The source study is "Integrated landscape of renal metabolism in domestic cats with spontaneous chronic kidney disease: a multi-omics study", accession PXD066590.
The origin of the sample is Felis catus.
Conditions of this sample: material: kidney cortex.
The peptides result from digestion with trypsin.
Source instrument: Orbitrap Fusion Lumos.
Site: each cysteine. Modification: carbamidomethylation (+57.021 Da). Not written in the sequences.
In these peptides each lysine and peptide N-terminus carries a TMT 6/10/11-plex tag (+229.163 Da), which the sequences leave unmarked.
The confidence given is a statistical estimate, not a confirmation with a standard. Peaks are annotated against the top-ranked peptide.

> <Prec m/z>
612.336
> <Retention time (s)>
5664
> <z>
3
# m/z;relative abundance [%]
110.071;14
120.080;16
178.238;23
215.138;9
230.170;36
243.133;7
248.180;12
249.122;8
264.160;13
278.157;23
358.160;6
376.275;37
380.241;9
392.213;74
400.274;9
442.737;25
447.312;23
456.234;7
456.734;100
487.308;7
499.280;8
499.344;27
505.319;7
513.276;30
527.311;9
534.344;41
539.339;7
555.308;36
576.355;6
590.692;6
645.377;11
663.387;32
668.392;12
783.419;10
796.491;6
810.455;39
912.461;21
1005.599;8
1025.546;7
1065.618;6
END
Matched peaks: 376.275 y(1) +K, 447.312 y(2) +A, 534.344 y(3) +S, 663.387 y(4) +E, 810.455 y(5) +F, 555.308 b(3) +TSH, 278.157 b(3) 2+, 668.392 b(4) +I, 783.419 b(5) +D, 392.213 b(5) 2+, 912.461 b(6) +E, 456.734 b(6) 2+, 1025.546 b(7) +L, 513.276 b(7) 2+, 645.377 y(4)-H2O, 527.311 a(3), 215.138 internal-EL-CO, 243.133 internal-EL, 358.160 internal-IDE, 110.071 imm(H), 120.080 imm(F), 230.170 tag ion
Candidate sequences:
#1 TSHIDELFESAK: 99%
Modified residues: only the fixed ones
Elemental formula: C76[13C]8H133N17[15N]2O26
Calculated monoisotopic mass: 1833.9878 Da
Share of listed intensity explained: 75%
Bond coverage: 9 of 11
Protein's organism: Felis catus
Cleavage: one end was not made by the enzyme